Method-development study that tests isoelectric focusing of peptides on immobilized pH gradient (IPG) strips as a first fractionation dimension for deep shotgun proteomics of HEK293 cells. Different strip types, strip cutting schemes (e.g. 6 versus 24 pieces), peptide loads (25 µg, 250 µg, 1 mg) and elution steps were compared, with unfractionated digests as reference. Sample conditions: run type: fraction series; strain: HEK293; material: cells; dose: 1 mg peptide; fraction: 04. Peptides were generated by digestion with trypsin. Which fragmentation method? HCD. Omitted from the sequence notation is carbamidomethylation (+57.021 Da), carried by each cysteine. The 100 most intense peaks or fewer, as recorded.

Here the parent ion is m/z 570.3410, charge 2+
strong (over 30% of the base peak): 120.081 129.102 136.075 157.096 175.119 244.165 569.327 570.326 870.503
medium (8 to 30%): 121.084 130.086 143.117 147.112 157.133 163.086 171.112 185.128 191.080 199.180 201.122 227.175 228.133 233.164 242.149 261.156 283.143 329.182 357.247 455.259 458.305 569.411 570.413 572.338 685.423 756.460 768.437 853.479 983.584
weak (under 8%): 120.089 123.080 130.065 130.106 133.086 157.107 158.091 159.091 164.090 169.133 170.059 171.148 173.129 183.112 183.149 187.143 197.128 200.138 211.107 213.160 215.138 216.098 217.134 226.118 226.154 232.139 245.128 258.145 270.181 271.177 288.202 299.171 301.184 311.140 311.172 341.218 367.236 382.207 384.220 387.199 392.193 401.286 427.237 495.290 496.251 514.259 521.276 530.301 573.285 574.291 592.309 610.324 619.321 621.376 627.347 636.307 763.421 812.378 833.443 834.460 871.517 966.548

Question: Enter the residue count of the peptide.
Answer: Residue count: 10.

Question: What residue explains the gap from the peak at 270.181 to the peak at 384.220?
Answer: The interval measures 114.039 and matches asparagine (N), residue mass 114.043.

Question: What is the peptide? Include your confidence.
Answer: {"[Carbamyl]-LLNAINTLPK": "very strong"}

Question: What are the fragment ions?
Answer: a1 129.102 | y1-NH3 130.086 | a1 13C 130.106 | y1 147.112 | b1 157.096 | y2-H2O 226.154 | y2 244.165 | b2 270.181 | internal-LNA 299.171 | internal-INT-H2O 311.172 | internal-INT 329.182 | y3 357.247 | b3 384.220 | y8-NH3^2 427.237 | b4 455.259 | y5 572.338 | y6 685.423 | y7 756.460 | y8-NH3 853.479 | y8 870.503 | y9-NH3 966.548 | y9 983.584